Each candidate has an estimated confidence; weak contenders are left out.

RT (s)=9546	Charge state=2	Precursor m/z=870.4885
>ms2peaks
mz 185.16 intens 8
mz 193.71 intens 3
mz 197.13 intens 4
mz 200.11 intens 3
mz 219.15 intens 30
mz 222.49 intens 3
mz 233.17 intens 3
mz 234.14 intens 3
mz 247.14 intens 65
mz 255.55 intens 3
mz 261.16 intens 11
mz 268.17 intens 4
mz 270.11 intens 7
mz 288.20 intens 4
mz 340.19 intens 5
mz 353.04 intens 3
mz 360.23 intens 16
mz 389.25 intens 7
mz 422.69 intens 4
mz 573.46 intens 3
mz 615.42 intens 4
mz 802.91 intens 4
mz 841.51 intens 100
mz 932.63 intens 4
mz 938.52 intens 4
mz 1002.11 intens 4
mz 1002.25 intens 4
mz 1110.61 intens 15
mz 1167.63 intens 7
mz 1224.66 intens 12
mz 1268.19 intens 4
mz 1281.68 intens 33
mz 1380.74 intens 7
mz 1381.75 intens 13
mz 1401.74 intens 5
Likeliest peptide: VFLVGGGPGDPELLTIR
P(correct): 99%
Modifications: none | Molecular formula: C80H130N20O23 | Calculated mass: 1738.9618 Da | Mass error: +0.4 ppm | Cleavages seen: 10 of 16 | Precursor neutral mass: 1738.962 Da | Order not fixed by the main ion series: V1-F2, P8-D10, P11-E12, I16-R17
Ions assigned:
841.51	y7
247.14	b2
1281.68	y13
219.15	a2
360.23	b3
1110.61	y10
1224.66	y12
261.16	int(FL)
1167.63	y11
389.25	y3
1380.74	y14
270.11	int(PGD)
340.19	int(PEL)
938.52	y8-H2O
615.42	y5
288.20	y2
233.17	int(FL-CO)

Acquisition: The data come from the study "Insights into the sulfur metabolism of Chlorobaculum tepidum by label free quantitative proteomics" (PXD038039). The sample was prepared from Chlorobaculum tepidum TLS. Experimental condition: material: whole cell lysate; time: 20 hours post incubation. The protein sample was treated with trypsin for digestion. Dissociation method: HCD.